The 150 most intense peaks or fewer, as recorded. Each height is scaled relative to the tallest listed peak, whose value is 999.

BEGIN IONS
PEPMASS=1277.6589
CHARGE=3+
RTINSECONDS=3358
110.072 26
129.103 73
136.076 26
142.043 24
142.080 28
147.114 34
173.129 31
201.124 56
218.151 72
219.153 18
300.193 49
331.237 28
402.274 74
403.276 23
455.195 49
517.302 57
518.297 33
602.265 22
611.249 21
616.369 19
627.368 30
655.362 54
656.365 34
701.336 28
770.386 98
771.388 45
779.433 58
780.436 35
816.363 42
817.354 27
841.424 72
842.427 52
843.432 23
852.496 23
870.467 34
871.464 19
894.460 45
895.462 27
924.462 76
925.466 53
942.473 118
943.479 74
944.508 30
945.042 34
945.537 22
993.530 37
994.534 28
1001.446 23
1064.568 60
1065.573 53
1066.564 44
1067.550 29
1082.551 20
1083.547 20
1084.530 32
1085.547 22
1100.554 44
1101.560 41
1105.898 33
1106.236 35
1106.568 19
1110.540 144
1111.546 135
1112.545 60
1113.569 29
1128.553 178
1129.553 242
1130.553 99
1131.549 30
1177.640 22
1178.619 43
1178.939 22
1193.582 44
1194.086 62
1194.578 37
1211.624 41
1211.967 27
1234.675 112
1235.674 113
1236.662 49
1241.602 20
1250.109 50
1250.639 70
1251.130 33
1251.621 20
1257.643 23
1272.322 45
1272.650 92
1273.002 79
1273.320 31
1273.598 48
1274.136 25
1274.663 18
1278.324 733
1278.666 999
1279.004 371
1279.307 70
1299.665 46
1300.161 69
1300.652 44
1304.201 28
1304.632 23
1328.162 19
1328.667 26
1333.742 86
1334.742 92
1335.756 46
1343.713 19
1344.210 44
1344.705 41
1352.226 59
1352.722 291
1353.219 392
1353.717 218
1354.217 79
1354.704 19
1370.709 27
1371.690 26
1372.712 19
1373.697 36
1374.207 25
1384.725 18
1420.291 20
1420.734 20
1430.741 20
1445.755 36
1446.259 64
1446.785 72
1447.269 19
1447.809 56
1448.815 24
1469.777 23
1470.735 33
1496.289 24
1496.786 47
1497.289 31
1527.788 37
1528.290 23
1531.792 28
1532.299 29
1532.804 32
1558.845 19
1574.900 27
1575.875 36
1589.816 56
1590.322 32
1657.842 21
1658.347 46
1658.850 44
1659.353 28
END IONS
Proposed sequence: TVVFAHDATWPPMEFVDANKQIVGLAVDYVDAIAK
Posterior probability: 0.99
Modifications: none
Molecular formula: C177H268N42O51S
Precursor error: +4.2 ppm
Bonds covered: 21 of 34
Protein match: Amino acid ABC transporter, periplasmic amino acid-binding protein (DVU_1238, Q72CP5)
Position in protein: 24-58
Measured neutral mass: 3829.955 Da
Order not fixed by the main ion series: T1-V2, F4-A5, P11-K20, Q21-I22, G24-L25
Fragment matches: 110.072 immonium H; 129.103 y1-H2O; 136.076 immonium Y; 147.114 y1; 173.129 a2; 201.124 b2; 218.151 y2; 219.153 y2 isotope; 300.193 b3; 331.237 y3; 402.274 y4; 403.276 y4 isotope; 455.195 internal PPME; 517.302 y5; 518.297 b5; 602.265 internal PPMEF; 616.369 y6; 627.368 a6; 655.362 b6; 656.365 b6 isotope; 701.336 internal PPMEFV; 770.386 b7; 771.388 b7 isotope; 779.433 y7; 780.436 y7 isotope; 841.424 b8; 842.427 b8 isotope; 843.432 b8 2nd isotope; 894.460 y8; 895.462 y8 isotope; 924.462 b9-H2O; 925.466 b9-H2O isotope; 942.473 b9; 943.479 b9 isotope; 993.530 y9; 994.534 y9 isotope; 1064.568 y10; 1065.573 y10 isotope; 1100.554 a10; 1101.560 a10 isotope; 1110.540 b10-H2O; 1111.546 b10-H2O isotope; 1112.545 b10-H2O 2nd isotope; 1128.553 b10; 1129.553 b10 isotope; 1130.553 b10 2nd isotope; 1131.549 b10 3rd isotope; 1234.675 y12; 1235.674 y12 isotope; 1333.742 y13; 1334.742 y13 isotope; 1335.756 y13 2nd isotope; 1574.900 y15; 1657.842 b30++; 1658.347 b30++ isotope; 1658.850 b30++ 2nd isotope; 1659.353 b30++ 3rd isotope

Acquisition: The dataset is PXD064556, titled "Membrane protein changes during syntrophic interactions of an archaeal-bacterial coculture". Species listed for the study: Nitratidesulfovibrio vulgaris str. Hildenborough and Methanococcus maripaludis S2. The study examines how membrane proteins change when the methanogenic archaeon Methanococcus maripaludis grows in syntrophic coculture with the bacterium Desulfovibrio vulgaris. Monocultures of each partner and cocultures were grown anaerobically in CCMA medium to stationary phase, in 5 biological replicates each, and analysed by label-free proteomics. Experimental condition: material: whole cells; medium: CCMA medium, anaerobic, 37 °C; time: stationary phase. Digestion was done with trypsin. How were the spectra acquired? On Orbitrap Exploris 480, using HCD.